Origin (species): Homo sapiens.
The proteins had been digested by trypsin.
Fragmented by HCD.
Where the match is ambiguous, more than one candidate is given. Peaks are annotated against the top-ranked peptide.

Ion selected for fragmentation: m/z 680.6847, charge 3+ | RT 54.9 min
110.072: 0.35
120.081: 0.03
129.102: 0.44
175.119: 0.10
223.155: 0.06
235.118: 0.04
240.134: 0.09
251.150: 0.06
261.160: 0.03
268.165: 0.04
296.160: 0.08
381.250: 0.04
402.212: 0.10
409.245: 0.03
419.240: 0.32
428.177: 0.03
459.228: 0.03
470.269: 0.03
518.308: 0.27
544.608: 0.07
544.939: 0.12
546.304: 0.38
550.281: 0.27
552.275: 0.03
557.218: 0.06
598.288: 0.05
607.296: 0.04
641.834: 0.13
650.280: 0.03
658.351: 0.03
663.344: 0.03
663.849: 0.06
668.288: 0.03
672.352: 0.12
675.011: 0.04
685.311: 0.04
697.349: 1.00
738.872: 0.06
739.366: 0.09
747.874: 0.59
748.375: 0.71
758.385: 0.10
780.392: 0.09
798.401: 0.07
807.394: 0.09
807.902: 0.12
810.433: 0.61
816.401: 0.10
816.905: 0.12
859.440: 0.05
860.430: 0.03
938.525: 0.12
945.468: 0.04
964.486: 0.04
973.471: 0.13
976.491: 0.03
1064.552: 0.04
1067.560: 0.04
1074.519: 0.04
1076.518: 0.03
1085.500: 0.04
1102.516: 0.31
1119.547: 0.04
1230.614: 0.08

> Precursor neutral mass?
The neutral mass is 2039.032 Da, from (m/z − 1.00728) × 3.

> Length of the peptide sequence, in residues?
Number of residues: 17.

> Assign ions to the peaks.
- y1 +R, 175.119
- y3 +PF, 419.240
- y4 +M, 550.281
- y5 +F, 697.349
- y6 +I, 810.433
- y7 +K, 938.525
- y10²⁺ +TNE, 641.834
- y12²⁺ +PD, 747.874
- y13²⁺ +H, 816.401
- b3 +[Gln->pyro-Glu]-QAI, 296.160
- b4 +L, 409.245
- b5 +H, 546.304
- b7 +PD, 758.385
- b9 +TN, 973.471
- b10 +E, 1102.516
- b11 +K, 1230.614
- b12²⁺ +I, 672.352
- y3-NH3, 402.212
- y12-H2O²⁺, 738.872
- y12-NH3²⁺, 739.366
- y13-H2O²⁺, 807.394
- b10-NH3, 1085.500
- b11-NH3²⁺, 607.296
- b12-H2O²⁺, 663.344
- a3, 268.165
- a4, 381.250
- a5, 518.308
- a10, 1074.519
- prec-NH3³⁺, 675.011
- internal LH-CO, 223.155
- internal HP, 235.118
- internal LH, 251.150
- internal IF, 261.160
- internal PDTN, 428.177
- internal PDTNE, 557.218
- internal PDTNEK, 685.311
- H immonium, 110.072
- F immonium, 120.081
- y12²⁺+i, 748.375
- y13-H2O²⁺+i, 807.902
- y13²⁺+i, 816.905

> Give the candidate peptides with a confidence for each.
[Gln->pyro-Glu]-QAILHPDTNEKIFMPFR, probability 99%

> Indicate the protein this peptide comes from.
Sideroflexin-5 (SFXN5, Q8TD22), residues 92 to 108.

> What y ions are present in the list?
y1, y3, y4, y5, y6, y7, y10, y12 and y13.

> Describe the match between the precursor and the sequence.
Theoretical m/z 680.6839; mass error +1.2 ppm.